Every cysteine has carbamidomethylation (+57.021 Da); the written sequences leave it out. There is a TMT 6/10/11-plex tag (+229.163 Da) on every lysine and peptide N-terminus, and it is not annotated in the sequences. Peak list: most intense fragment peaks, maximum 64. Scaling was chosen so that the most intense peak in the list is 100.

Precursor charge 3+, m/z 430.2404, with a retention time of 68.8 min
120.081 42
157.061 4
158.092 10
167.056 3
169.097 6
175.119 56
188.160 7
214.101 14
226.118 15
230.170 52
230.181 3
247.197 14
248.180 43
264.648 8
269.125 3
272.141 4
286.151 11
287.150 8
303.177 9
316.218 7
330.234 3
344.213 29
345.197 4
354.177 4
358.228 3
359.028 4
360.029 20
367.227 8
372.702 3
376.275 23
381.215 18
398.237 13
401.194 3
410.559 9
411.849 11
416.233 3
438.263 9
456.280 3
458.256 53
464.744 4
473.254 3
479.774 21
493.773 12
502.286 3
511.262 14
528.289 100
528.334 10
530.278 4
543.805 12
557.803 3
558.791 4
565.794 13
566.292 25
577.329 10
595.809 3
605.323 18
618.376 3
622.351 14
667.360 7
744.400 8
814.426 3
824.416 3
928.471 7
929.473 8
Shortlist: {"NNFRPQQR": 0.99}
Elemental formula: C52[13C]4H90N19[15N]O15; Mass error: -0.4 ppm; Cleavages seen: 6 of 7; Protein: Receptor-type tyrosine-protein phosphatase gamma (PTPRG, P23470); Position in protein: 304-311; Organism: Homo sapiens; Order taken from the database: P5-Q6
Assigned peaks: imm. F (120.08) | y1-NH3 (158.09) | y1 (175.12) | int(PQ) (226.12) | intact tag (230.17) | y4^2 (264.65) | y2-NH3 (286.15) | y2 (303.18) | a1 (316.22) | b1 (344.21) | int(PQQ) (354.18) | b4-NH3^2 (372.70) | b4^2 (381.22) | y6^2 (416.23) | b2 (458.26) | y7-NH3^2 (464.74) | y7^2 (473.25) | b6^2 (493.77) | y4-NH3 (511.26) | y4 (528.29) | b7^2 (557.80) | a3 (577.33) | b3 (605.32) | y5-NH3 (667.36) | b4-NH3 (744.40) | y6-NH3 (814.43) | y7-NH3 (928.47) | y7-NH3 M+1 (929.47)

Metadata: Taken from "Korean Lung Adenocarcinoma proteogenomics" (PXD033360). The sample derives from Homo sapiens. Conditions of this sample: material: lung tissue; clinical group: never-smoker lung adenocarcinoma without EGFR or ALK alteration; extract: tryptic peptides, high-pH reversed-phase fraction, global proteome; fraction: 16. The enzyme used for digestion was trypsin. Run on Q Exactive, fragmented with HCD.